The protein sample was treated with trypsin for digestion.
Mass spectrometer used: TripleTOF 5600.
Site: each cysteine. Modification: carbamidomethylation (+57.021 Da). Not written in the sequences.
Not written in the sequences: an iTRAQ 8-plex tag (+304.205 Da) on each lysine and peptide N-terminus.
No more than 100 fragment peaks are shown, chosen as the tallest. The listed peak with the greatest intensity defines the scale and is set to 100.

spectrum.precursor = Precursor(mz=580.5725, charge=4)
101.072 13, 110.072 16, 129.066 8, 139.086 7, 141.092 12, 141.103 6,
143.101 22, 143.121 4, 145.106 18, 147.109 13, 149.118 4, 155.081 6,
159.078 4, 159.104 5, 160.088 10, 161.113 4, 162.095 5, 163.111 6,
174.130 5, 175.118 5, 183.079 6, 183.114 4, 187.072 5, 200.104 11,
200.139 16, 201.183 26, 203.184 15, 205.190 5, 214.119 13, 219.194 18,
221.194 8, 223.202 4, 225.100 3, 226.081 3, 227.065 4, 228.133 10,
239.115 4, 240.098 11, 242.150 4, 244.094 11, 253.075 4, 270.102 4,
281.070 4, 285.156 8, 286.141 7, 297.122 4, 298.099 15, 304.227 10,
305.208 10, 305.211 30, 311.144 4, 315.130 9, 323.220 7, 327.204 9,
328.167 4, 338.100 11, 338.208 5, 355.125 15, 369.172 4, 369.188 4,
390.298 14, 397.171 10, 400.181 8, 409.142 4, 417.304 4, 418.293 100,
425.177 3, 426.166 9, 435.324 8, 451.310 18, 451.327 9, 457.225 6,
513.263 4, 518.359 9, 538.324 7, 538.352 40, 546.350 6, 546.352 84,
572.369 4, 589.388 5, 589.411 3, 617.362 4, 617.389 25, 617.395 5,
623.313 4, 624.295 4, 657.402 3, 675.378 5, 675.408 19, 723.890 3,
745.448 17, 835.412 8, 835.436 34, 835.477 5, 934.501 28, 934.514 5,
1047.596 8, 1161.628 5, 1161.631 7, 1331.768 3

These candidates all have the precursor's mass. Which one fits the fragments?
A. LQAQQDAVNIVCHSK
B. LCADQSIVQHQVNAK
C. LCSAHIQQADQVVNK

Option: A; peptide: LQAQQDAVNIVCHSK.

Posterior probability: 99%
Identified fragments: 101.072 [immonium Q] | 110.072 [immonium H] | 285.156 [internal AVN] | 286.141 [internal DAV] | 305.211 [intact tag] | 315.130 [internal QDA] | 327.204 [internal VNI] | 338.208 [y3^2+] | 390.298 [a1] | 400.181 [internal DAVN] | 418.293 [b1] | 451.310 [y1] | 518.359 [a2] | 538.352 [y2] | 546.352 [b2] | 589.388 [a3] | 617.395 [b3] | 657.402 [y3-18] | 675.408 [y3] | 723.890 [y10^2+] | 745.448 [b4] | 835.436 [y4] | 934.514 [y5] | 1047.596 [y6] | 1161.631 [y7]